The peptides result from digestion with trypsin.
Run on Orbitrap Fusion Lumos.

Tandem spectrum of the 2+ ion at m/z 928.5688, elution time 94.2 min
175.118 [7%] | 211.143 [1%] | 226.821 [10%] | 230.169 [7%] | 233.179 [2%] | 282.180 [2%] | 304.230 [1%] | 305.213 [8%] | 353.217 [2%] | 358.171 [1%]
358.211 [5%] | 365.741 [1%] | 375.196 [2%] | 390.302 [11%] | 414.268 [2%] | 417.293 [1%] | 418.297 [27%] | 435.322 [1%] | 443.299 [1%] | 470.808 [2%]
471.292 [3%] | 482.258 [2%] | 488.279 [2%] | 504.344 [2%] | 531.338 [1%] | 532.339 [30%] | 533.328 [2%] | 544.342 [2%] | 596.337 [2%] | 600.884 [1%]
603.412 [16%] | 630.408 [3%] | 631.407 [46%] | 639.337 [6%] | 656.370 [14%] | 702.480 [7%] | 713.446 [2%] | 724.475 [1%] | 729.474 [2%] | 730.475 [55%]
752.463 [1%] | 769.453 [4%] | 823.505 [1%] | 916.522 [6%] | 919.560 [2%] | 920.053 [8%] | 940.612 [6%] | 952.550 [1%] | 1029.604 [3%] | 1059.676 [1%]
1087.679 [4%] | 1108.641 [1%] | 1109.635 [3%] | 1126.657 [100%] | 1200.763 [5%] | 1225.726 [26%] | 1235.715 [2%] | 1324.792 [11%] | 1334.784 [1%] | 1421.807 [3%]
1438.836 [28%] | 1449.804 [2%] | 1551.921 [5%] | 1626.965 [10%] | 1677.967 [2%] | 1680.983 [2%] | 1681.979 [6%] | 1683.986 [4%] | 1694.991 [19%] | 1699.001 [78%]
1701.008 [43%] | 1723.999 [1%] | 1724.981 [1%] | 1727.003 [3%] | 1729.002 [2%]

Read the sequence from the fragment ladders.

The precursor ion at m/z 928.5688 carries charge 2+, so its neutral mass is 1855.123 Da.

y series (read from the C-terminus; start 19.018, water plus a proton):
y1 175.118: +156.100 = R
y3 375.196: +200.078 = maybe A + E, or C + P; order not shown
y4 488.279: +113.083 = L/I
y6 656.370: +168.091 = maybe A + P; order not shown
y7 769.453: +113.083 = L/I
y8 916.522: +147.069 = F
y9 1029.604: +113.082 = L/I
y10 1126.657: +97.053 = P
y11 1225.726: +99.069 = V
y12 1324.792: +99.066 = V
y13 1438.836: +114.044 = N
From the last y ion to the intact peptide (MH+): 417.29 = L/I with the terminal +304.21

Stepping through the b ions from the N-terminus, beginning from a proton (1.007):
b1 418.297: +417.290 = L/I with the terminal +304.21
b2 532.339: +114.042 = N
b3 631.407: +99.068 = V
b4 730.475: +99.068 = V
b6 940.612: +210.137 = maybe L/I + P; order not shown
b7 1087.679: +147.067 = F
b8 1200.763: +113.084 = L/I

So far the sequence reads [TMTpro]-LNVVPLFL{168.091}L{200.078}R, with masses in place of the unread parts. Any L could be I.

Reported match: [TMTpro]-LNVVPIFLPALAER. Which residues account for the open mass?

Gap 168.091 -> PA (168.090)
Gap 200.078 -> AE (200.080)
Peptide mass: 1855.126 Da (calculated).

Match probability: 0.99
Fragment assignments: 175.118 = y1; 211.143 = internal PI; 282.180 = internal LPA; 305.213 = intact tag; 353.217 = internal PALA; 358.171 = y3-17; 358.211 = internal PIF; 375.196 = y3; 390.302 = a1; 418.297 = b1; 471.292 = internal PIFL; 482.258 = internal PALAE; 488.279 = y4; 504.344 = a2; 532.339 = b2; 603.412 = a3; 631.407 = b3; 639.337 = y6-17; 656.370 = y6; 702.480 = a4; 713.446 = b4-17; 730.475 = b4; 769.453 = y7; 916.522 = y8; 919.560 = parent-18^2+; 920.053 = parent-17^2+; 940.612 = b6; 1029.604 = y9; 1087.679 = b7; 1108.641 = y10-18; 1109.635 = y10-17; 1126.657 = y10; 1200.763 = b8; 1225.726 = y11; 1324.792 = y12; 1421.807 = y13-17; 1438.836 = y13